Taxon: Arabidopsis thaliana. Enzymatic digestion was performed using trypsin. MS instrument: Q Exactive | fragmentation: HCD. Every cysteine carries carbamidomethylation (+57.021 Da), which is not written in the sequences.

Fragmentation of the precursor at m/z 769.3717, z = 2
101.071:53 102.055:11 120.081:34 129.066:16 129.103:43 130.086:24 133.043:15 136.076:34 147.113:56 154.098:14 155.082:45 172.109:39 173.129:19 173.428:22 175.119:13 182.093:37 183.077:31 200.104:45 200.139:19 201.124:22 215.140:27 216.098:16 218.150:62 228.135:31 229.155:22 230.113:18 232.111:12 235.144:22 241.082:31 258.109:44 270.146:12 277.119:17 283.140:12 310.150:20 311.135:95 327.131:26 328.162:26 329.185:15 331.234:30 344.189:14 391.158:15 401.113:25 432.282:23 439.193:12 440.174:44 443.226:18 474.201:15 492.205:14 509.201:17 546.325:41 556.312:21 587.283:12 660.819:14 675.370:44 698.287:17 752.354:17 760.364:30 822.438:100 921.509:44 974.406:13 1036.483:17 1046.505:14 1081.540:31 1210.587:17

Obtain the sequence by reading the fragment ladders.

The precursor at m/z 769.3717, charge 2+, has a neutral mass of 1536.729 Da.

From the C-terminus, the y series, with water plus one proton (19.018) as its origin:
y1 147.113: +128.095 = K
y2 218.150: +71.037 = A
y3 331.234: +113.084 = L/I
y4 432.282: +101.048 = T
y5 546.325: +114.043 = N
y6 675.370: +129.045 = E
y7 822.438: +147.068 = F
y8 921.509: +99.071 = V
y9 1081.540: +160.031 = C(+57.02)
y10 1210.587: +129.047 = E
Final y -> MH+: 327.15 = an unassigned stretch

With a proton (1.007) as the starting point, the b ladder from the N-terminus reads:
b2 200.104: +199.097 = a gap, perhaps A + Q
b3 328.162: +128.058 = Q

These steps get as far as [gap 199.097]QECVFENTLAK, leaving the gaps open. Mass does not tell L from I, so L stands for either.

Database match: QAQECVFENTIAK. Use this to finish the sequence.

QA weighs 199.096, for the gap of 199.097.
The peptide's calculated mass is 1536.724 Da.

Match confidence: very high
Peak annotations:
101.071 → a1+
102.055 → imm(E)
120.081 → imm(F)
129.103 → y1-H2O+
130.086 → y1-NH3+
133.043 → imm(C(cam))
147.113 → y1+
172.109 → a2+
182.093 → b2-H2O+
183.077 → b2-NH3+
200.104 → b2+
200.139 → y2-H2O+
201.124 → y2-NH3+
215.140 → internal TI
216.098 → internal NT
218.150 → y2+
230.113 → internal QE-CO
258.109 → internal QE
277.119 → internal FE
310.150 → b3-H2O+
311.135 → b3-NH3+
328.162 → b3+
329.185 → y6-H2O++
331.234 → y3+
432.282 → y4+
439.193 → b4-H2O+
440.174 → b4-NH3+
546.325 → y5+
660.819 → y11-H2O++
675.370 → y6+
760.364 → parent-H2O++
822.438 → y7+
921.509 → y8+
974.406 → b8-H2O+
1081.540 → y9+
1210.587 → y10+